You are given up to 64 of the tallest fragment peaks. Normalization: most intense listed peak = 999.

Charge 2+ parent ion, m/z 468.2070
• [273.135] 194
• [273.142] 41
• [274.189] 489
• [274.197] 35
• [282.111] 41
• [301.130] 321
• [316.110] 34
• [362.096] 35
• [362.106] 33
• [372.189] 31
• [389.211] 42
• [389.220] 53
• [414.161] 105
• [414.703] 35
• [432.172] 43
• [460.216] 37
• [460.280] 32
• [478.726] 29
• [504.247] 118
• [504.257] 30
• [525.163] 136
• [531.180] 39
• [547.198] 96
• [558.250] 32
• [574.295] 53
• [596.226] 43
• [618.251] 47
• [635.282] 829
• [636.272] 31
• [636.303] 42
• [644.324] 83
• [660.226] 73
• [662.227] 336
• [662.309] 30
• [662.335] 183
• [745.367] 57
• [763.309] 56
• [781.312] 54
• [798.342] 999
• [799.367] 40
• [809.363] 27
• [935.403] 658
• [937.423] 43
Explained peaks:
274.189  y2 +VR
389.211  y3 +D
504.247  y4 +D
635.282  y5 +M
798.342  y6 +Y
301.130  b2 +HY
432.172  b3 +M
547.198  b4 +D
662.227  b5 +D
372.189  y3-17
618.251  y5-17
781.312  y6-17
414.161  b3-18
273.135  a2
935.403  prec
525.163  internal-YMDD
Peptide call: HYMDDVR
How sure: secure, 98%
Molecular formula: C39H58N12O13S
Calculated monoisotopic mass: 934.3967 Da
Precursor error: +2.9 ppm
Explained intensity: 78%
Backbone bonds with an ion: 5 of 6
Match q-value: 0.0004
Measured neutral mass: 934.399 Da

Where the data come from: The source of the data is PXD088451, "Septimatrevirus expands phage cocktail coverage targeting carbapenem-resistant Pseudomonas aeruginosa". Proteins were digested with trypsin. MS used: timsTOF HT.